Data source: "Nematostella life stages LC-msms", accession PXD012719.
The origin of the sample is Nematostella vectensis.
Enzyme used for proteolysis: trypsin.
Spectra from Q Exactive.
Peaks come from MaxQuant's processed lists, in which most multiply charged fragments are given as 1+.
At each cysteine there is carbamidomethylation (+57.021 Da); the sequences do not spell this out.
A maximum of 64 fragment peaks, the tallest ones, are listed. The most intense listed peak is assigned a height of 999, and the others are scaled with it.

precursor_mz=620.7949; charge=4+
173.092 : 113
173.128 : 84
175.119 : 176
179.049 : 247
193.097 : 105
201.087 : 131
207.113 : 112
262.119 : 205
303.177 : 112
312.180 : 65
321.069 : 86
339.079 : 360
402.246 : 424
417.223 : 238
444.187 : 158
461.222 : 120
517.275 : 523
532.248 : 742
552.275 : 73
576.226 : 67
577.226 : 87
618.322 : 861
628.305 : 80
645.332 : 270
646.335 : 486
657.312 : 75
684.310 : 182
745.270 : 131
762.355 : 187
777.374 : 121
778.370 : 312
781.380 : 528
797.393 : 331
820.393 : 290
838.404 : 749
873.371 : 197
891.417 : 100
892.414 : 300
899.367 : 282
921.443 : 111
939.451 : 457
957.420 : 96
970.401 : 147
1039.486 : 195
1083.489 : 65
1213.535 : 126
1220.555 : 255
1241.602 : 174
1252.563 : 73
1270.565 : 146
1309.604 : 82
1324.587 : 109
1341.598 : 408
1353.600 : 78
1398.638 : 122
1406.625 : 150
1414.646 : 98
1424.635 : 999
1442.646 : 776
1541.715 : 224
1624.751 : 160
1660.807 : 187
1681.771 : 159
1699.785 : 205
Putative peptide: DGQCHFKPGSVGATVTGYTDVQR
Reliability: near certain, 99%
Elemental formula: C105H162N32O36S | Calculated mass: 2479.1550 Da | Error: -1.8 ppm | Share of listed intensity explained: 55% | Bond coverage: 14 of 22 | Protein: Cathepsin L (NEMVEDRAFT_v1g180651, A7RPY5) | Protein positions: 203-225 | Observed mass: 2479.150 Da | Stretches of unproven order: D1-F6, P8-V11
Ions assigned: 1424.635 -> b14-H2O, 618.322 -> y5, 1442.646 -> b14, 838.404 -> y7, 781.380 -> y6, 517.275 -> y4, 939.451 -> y8, 402.246 -> y3, 1341.598 -> b13, 820.393 -> y7-H2O, 1541.715 -> b15, 1699.785 -> b17, 873.371 -> b7, 762.355 -> b15-H2O++, 175.119 -> y1, 1624.751 -> b16-H2O, 1681.771 -> b17-H2O, 1270.565 -> b12, 745.270 -> b6, 1213.535 -> b11, 461.222 -> y8-H2O++, 173.092 -> internal-AT, 303.177 -> y2, 921.443 -> y8-H2O, 1324.587 -> b13-NH3, 1414.646 -> a14, 1252.563 -> b12-H2O